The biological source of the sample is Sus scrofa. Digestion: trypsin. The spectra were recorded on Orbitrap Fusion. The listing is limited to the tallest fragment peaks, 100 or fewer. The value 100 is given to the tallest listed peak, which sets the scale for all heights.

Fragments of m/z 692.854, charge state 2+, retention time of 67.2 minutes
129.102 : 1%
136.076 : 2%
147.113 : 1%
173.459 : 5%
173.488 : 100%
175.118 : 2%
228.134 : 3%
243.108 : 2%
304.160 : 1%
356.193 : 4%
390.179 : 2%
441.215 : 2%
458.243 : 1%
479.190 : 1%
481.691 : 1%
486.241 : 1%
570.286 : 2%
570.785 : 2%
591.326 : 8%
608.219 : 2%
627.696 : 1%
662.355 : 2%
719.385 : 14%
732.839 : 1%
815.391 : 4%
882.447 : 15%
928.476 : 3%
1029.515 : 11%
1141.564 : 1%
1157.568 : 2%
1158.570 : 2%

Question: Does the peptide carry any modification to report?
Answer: Negative.

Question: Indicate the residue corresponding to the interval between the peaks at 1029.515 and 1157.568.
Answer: Subtraction gives 128.053, which matches the residue mass of glutamine (Q) (128.059).

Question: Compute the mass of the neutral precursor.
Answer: Neutral mass = 2 × (m/z − 1.00728) = 1383.693 Da.

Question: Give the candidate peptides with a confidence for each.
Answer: INQFYGAPTAFR
Confidence in the match: confident, 99%

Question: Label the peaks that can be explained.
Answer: 136.076 = immonium Y, 175.118 = y1, 228.134 = b2, 356.193 = b3, 390.179 = int. NQF, 570.286 = y10-H2O²⁺, 570.785 = y10-H2O²⁺ M+1, 591.326 = y5, 662.355 = y6, 719.385 = y7, 882.447 = y8, 1029.515 = y9, 1157.568 = y10, 1158.570 = y10 M+1

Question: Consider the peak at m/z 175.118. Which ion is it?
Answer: m/z 175.118 is identified as y1, representing the last residue (R), charge 1+.

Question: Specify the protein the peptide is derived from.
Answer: Acetyl-coenzyme A synthetase (ACSS1, A0A4X1V6Y3), residues 365 to 376 (not unique: other genes encoding it, 7).

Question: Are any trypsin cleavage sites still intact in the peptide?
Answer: No missed sites.